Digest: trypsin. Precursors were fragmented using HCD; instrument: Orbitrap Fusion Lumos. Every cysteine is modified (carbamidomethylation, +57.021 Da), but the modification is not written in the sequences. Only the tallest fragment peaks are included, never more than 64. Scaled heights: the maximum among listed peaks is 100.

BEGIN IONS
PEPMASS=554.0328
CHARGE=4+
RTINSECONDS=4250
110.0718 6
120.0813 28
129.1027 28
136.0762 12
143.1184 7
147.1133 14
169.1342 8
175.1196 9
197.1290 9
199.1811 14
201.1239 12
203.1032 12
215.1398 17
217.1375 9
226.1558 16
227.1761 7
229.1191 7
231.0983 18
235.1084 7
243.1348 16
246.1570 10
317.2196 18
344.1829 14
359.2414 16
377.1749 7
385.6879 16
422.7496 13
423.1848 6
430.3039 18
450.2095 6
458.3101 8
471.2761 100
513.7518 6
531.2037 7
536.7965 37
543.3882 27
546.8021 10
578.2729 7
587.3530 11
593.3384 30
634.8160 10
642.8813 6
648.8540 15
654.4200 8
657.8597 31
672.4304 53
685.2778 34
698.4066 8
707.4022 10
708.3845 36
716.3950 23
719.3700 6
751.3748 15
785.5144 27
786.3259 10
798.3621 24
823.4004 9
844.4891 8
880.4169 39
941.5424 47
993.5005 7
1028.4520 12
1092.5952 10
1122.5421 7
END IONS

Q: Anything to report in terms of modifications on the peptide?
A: Modifications to report: none.

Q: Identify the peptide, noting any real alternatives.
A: GPHMFDITELMPKEEVIAR
Certainty: secure, 99%

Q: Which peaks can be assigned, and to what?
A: 110.0718 -> imm H, 120.0813 -> imm F, 175.1196 -> y1, 197.1290 -> int. IT-H2O, 201.1239 -> int. DI-CO, 203.1032 -> int. TE-CO, 215.1398 -> int. IT, 226.1558 -> int. PK, 229.1191 -> int. DI, 231.0983 -> int. TE, 243.1348 -> int. EL, 246.1570 -> y2, 344.1829 -> int. ITE, 359.2414 -> y3, 422.7496 -> y7 2+, 423.1848 -> b4, 450.2095 -> b8 2+, 458.3101 -> y4, 471.2761 -> y8 2+, 531.2037 -> int. HMFD, 536.7965 -> y9 2+, 587.3530 -> y5, 593.3384 -> y10 2+, 648.8540 -> y11-H2O 2+, 657.8597 -> y11 2+, 685.2778 -> b6, 708.3845 -> y12 2+, 716.3950 -> y6, 719.3700 -> y18 3+, 798.3621 -> b7, 844.4891 -> y7, 941.5424 -> y8, 1028.4520 -> b9